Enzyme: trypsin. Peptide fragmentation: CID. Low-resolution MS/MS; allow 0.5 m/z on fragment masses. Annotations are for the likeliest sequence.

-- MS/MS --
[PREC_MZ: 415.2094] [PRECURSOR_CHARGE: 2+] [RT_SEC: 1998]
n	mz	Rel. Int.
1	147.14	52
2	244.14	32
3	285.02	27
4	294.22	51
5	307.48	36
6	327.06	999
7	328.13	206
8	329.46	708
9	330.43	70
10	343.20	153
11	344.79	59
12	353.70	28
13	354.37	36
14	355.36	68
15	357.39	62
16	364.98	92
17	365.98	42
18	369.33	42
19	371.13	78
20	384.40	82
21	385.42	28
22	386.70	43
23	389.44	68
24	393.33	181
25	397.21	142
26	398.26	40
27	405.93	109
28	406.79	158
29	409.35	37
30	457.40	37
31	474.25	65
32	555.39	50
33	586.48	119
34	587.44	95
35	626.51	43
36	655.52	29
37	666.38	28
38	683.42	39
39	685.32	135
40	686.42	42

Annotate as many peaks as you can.
343.20 y5^2+; 685.32 y5; 586.48 y4; 147.14 y1; 294.22 y2; 686.42 y5 isotope; 683.42 b6; 457.40 y3; 244.14 b3

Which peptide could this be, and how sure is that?
SGVEYFK - almost certain

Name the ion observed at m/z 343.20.
The ion at m/z 343.20 is y5^2+, corresponding to the last 5 residues (VEYFK), charge 2+.

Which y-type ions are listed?
y1, y2, y3, y4 and y5.

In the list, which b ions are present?
b3 and b6.